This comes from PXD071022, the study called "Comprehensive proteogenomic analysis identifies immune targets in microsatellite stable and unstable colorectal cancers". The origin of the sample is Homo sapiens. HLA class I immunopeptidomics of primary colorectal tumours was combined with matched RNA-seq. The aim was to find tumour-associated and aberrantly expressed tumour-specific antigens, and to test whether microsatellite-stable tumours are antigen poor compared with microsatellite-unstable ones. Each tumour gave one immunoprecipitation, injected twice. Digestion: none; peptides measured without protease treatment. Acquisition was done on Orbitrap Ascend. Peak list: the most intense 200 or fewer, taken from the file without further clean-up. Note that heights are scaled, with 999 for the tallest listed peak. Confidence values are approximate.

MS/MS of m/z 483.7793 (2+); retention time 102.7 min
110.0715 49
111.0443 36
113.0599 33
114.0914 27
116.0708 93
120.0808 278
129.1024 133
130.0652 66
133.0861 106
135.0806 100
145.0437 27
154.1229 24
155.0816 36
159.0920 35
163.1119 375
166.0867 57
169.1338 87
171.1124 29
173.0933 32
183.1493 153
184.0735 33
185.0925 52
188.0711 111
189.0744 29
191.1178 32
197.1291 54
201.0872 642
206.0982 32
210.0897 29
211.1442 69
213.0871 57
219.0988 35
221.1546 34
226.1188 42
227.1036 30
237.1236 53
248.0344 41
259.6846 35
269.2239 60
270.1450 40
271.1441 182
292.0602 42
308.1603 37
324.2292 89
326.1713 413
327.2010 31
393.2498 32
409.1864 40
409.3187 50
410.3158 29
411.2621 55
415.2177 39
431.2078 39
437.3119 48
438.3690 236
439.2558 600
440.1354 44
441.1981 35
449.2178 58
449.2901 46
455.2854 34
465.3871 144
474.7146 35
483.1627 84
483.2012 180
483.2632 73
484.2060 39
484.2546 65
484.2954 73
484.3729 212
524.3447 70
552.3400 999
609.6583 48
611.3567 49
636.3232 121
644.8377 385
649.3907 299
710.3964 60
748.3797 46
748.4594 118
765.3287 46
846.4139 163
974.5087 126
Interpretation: DPLLLPVEA, firm
Mass error: +0.7 ppm; Bond coverage: 6 of 8; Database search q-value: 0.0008; Protein match: Krueppel-like factor 7 (KLF7, O75840); Protein's organism: Homo sapiens; Order taken from the database: D1-P2, E8-A9
Peak labels:
219.0988,y2
415.2177,y4
213.0871,b2
326.1713,b3
439.2558,b4
552.3400,b5
649.3907,b6
748.4594,b7
201.0872,y2-H2O
308.1603,b3-H2O
185.0925,a2
411.2621,a4
524.3447,a5
169.1338,internal-PV-CO
183.1493,internal-PL-CO
197.1291,internal-PV
211.1442,internal-PL
324.2292,internal-PLL
437.3119,internal-PLLL